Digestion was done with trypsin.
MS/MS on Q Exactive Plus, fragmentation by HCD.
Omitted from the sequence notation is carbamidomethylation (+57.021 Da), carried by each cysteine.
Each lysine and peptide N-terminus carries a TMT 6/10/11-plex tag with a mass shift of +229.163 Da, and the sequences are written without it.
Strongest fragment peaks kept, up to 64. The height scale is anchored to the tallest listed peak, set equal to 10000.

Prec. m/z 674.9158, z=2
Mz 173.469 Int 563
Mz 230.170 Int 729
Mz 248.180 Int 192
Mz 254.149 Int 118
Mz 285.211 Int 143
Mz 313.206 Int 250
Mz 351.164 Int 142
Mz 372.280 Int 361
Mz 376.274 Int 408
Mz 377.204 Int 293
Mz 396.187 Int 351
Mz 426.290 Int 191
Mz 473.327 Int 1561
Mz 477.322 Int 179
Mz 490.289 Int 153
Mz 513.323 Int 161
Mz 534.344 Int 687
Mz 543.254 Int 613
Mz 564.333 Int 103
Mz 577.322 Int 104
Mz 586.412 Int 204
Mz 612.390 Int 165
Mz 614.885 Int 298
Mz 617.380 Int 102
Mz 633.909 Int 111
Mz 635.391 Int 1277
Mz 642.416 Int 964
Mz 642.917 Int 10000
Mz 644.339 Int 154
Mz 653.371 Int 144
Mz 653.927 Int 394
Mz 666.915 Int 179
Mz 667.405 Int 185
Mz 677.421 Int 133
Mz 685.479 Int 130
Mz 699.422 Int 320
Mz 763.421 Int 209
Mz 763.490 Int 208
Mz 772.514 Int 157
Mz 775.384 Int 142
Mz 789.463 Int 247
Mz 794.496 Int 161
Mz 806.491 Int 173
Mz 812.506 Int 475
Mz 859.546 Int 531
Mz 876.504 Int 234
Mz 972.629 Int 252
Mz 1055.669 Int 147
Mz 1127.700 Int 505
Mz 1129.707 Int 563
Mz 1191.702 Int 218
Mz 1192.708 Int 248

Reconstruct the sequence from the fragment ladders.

Precursor: m/z 674.9158; charge: 2+; neutral mass: 1347.817 Da.

Reading from the C-terminal end, the y series starts at water plus a proton (19.018):
y1 376.274: +357.256 = K(+229.16)
y2 473.327: +97.053 = P
y3 586.412: +113.085 = L/I
y5 772.514: +186.102 = a gap consistent with S + V
y6 859.546: +87.032 = S
y7 972.629: +113.083 = L/I
What remains between the final y ion and the whole peptide (MH+)? 376.20 = M(+15.99) with the terminal +229.16

The b-ion series, read from the N-terminus, with a start of 1.007 (one proton):
b1 377.204: +376.197 = M(+15.99) with the terminal +229.16
b2 490.289: +113.085 = L/I
b3 577.322: +87.033 = S
b? 763.421: +186.099 = a gap consistent with W, or S + V
b? 876.504: +113.083 = L/I
Step from the final b ion to the whole peptide (MH+ - H2O): 454.31 = a gap consistent with K(+229.16) + P

So far the sequence reads M(+15.99)LS<gap 186.099>LPK, with masses in place of the unread parts. Any L could be I.

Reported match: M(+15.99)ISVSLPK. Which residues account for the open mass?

186.099 Da is VS, whose residues add up to 186.100.
The peptide's calculated mass is 1347.820 Da.

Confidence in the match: near certain
Peak labels:
m/z 230.17: whole tag
m/z 376.27: y(1)
m/z 377.20: b(1)
m/z 426.29: b(2)-CH4SO
m/z 473.33: y(2)
m/z 490.29: b(2)
m/z 513.32: b(3)-CH4SO
m/z 577.32: b(3)
m/z 586.41: y(3)
m/z 612.39: b(4)-CH4SO
m/z 642.92: precursor-CH4SO++
m/z 699.42: b(5)-CH4SO
m/z 763.42: b(5)
m/z 772.51: y(5)
m/z 812.51: b(6)-CH4SO
m/z 859.55: y(6)
m/z 876.50: b(6)
m/z 972.63: y(7)